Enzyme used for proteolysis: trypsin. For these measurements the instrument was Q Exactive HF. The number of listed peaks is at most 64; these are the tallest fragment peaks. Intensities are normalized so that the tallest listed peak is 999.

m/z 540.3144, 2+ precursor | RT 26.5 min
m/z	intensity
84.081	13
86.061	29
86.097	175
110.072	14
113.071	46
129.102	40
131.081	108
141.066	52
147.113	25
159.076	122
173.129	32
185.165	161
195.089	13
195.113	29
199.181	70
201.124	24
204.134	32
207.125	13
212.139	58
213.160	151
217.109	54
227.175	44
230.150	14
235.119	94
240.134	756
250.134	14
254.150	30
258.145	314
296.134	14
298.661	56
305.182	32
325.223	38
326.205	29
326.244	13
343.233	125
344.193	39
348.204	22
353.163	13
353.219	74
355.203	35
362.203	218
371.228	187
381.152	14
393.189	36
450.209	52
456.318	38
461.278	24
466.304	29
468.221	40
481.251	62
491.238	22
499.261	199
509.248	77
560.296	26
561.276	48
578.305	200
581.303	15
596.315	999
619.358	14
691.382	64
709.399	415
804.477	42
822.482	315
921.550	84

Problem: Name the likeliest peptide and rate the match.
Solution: GTVILPHGTGK (0.99)

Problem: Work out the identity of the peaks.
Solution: 596.315: y6, 240.134: b3-H2O, 709.399: y7, 822.482: y8, 258.145: b3, 362.203: y4, 578.305: y6-H2O, 499.261: y5, 371.228: b4, 86.097: immonium L/I, 185.165: internal VI-CO, 213.160: internal VI, 343.233: a4, 159.076: b2, 131.081: a2, 235.119: internal PH, 921.550: y9, 353.219: b4-H2O, 199.181: internal IL-CO, 691.382: y7-H2O, 481.251: y5-H2O, 298.661: y6^2+, 141.066: b2-H2O, 450.209: internal PHGTG, 227.175: internal IL, 804.477: y8-H2O, 129.102: y1-H2O, 344.193: y4-H2O, 393.189: internal PHGT, 355.203: y7^2+, 173.129: internal TV-CO, 305.182: y3, 204.134: y2, 466.304: b5-H2O, 147.113: y1, 201.124: internal TV, 461.278: y9^2+, 348.204: internal LPH, 230.150: a3, 296.134: internal HGT, 110.072: immonium H, 250.134: y5^2+, 84.081: immonium K-NH3, 195.089: internal HG, 326.244: internal VIL, 207.125: internal PH-CO

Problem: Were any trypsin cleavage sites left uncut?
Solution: Missed cleavages: none.

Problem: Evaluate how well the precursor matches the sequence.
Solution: The calculated value is m/z 540.3140, and the resulting error is +0.7 ppm.

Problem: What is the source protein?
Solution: Large ribosomal subunit protein uL1 (rplA, A0A147F328, Microbacterium testaceum), residues 61 to 71; number of other genes with the same peptide: 1.